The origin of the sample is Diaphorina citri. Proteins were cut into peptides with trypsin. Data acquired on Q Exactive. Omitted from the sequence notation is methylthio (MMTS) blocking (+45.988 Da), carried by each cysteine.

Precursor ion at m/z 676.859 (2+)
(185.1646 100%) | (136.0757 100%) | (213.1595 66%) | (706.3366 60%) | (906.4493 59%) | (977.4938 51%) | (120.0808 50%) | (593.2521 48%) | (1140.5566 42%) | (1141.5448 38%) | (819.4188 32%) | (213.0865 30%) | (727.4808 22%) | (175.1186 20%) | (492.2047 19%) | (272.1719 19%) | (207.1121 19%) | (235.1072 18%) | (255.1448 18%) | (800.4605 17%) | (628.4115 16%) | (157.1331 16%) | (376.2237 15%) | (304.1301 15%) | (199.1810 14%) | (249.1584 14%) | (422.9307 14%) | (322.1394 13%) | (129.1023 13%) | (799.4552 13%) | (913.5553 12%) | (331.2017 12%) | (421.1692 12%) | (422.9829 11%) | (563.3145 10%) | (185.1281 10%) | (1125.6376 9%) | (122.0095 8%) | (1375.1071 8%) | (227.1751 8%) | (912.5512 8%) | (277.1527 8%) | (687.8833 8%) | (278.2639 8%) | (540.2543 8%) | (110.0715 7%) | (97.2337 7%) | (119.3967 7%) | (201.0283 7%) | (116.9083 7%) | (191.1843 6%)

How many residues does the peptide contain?
12 residues in total.

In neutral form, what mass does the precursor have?
1351.703 Da [(m/z − 1.00728) × 2].

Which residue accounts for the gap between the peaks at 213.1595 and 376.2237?
The separation is 163.0642, consistent with tyrosine (Y) at residue mass 163.0633.

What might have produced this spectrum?
  VLYASLLTACPR	almost certain

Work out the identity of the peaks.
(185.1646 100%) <a2+> | (136.0757 100%) <immonium Y> | (213.1595 66%) <b2+> | (706.3366 60%) <y6+> | (906.4493 59%) <y8+> | (977.4938 51%) <y9+> | (120.0808 50%) <none> | (593.2521 48%) <y5+> | (1140.5566 42%) <y10+> | (1141.5448 38%) <none> | (819.4188 32%) <y7+> | (213.0865 30%) <none> | (727.4808 22%) <none> | (175.1186 20%) <y1+> | (492.2047 19%) <y4+> | (272.1719 19%) <y2+> | (207.1121 19%) <internal YA-CO> | (235.1072 18%) <internal YA> | (255.1448 18%) <y2-NH3+> | (800.4605 17%) <none> | (628.4115 16%) <none> | (157.1331 16%) <none> | (376.2237 15%) <b3+> | (304.1301 15%) <internal YAS-H2O> | (199.1810 14%) <internal LL-CO> | (249.1584 14%) <internal LY-CO> | (422.9307 14%) <none> | (322.1394 13%) <internal YAS> | (129.1023 13%) <none> | (799.4552 13%) <none> | (913.5553 12%) <none> | (331.2017 12%) <none> | (421.1692 12%) <y3+> | (422.9829 11%) <none> | (563.3145 10%) <none> | (185.1281 10%) <none> | (1125.6376 9%) <none> | (122.0095 8%) <none> | (1375.1071 8%) <none> | (227.1751 8%) <internal LL> | (912.5512 8%) <none> | (277.1527 8%) <internal LY> | (687.8833 8%) <none> | (278.2639 8%) <none> | (540.2543 8%) <none> | (110.0715 7%) <none> | (97.2337 7%) <none> | (119.3967 7%) <none> | (201.0283 7%) <none> | (116.9083 7%) <none> | (191.1843 6%) <none>

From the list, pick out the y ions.
y1, y2, y3, y4, y5, y6, y7, y8, y9 and y10.